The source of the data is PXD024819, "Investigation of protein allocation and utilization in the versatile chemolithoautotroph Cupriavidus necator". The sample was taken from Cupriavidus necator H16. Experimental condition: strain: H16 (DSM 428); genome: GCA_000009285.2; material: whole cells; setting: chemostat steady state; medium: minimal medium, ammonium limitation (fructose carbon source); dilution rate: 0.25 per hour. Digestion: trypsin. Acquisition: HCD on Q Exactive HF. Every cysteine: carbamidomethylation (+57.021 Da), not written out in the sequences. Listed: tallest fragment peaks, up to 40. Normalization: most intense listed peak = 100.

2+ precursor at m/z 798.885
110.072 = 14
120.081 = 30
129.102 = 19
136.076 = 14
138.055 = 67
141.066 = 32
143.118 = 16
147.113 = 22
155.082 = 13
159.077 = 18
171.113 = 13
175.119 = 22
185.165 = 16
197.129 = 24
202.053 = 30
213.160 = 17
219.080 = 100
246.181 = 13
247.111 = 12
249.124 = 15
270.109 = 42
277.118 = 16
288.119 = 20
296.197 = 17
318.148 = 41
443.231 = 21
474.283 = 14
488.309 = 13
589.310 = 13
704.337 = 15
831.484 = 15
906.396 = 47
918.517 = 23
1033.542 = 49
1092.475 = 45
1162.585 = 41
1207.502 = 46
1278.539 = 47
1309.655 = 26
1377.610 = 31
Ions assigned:
120.08 → Imm-F
129.10 → y1-H2O+
141.07 → b2-H2O+
147.11 → y1+
159.08 → b2+
246.18 → y2+
270.11 → b3-H2O+
288.12 → b3+
488.31 → y4+
831.48 → y7+
918.52 → y8+
1033.54 → y9+
1162.59 → y10+
1309.66 → y11+
Candidate peptides: {"GTEFEN[Deamidated]STLEEIVK": "99%"}
Intensity explained: 33%
Bonds covered: 9 of 13
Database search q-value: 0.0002
From protein: Superoxide dismutase (sodA, Q0KE13)
Location: 45-58
Protein's organism: Cupriavidus necator
Neutral mass: 1595.755 Da